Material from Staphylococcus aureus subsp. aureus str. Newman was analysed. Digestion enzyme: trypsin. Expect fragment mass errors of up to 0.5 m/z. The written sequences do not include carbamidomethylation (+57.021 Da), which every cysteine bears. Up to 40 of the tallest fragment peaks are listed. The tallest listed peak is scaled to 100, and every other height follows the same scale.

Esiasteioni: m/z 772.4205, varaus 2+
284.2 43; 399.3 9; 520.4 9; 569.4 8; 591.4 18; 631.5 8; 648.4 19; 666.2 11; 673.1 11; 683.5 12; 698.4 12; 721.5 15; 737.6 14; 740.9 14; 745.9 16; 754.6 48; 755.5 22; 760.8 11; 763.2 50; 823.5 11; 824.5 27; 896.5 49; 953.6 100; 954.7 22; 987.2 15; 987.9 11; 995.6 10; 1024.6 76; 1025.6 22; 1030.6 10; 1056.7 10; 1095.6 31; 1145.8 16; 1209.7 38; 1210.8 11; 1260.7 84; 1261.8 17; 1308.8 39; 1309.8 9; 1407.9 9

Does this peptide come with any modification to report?
Yes, this peptide has a heavy SILAC label on K1 and a heavy SILAC label on R14.

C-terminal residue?
Arginine (R)

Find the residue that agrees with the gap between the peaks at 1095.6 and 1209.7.
With a residue mass of 114.0, asparagine (N) matches the gap of 114.1.

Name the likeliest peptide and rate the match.
  K[Label:13C(6)15N(2)]VVNAAGPWVDDVR[Label:13C(6)15N(4)]: 0.99

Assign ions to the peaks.
284.2 [y2]; 399.3 [y3]; 520.4 [b5]; 591.4 [b6]; 631.5 [b7-NH3]; 648.4 [b7]; 763.2 [precursor-H2O^2]; 896.5 [y7]; 953.6 [y8]; 954.7 [y8 isotope]; 1024.6 [y9]; 1025.6 [y9 isotope]; 1030.6 [b10]; 1095.6 [y10]; 1145.8 [b11]; 1209.7 [y11]; 1210.8 [y11 isotope]; 1260.7 [b12]; 1261.8 [b12 isotope]; 1308.8 [y12]; 1309.8 [y12 isotope]; 1407.9 [y13]

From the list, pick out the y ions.
y2, y3, y7, y8, y9, y10, y11, y12 and y13.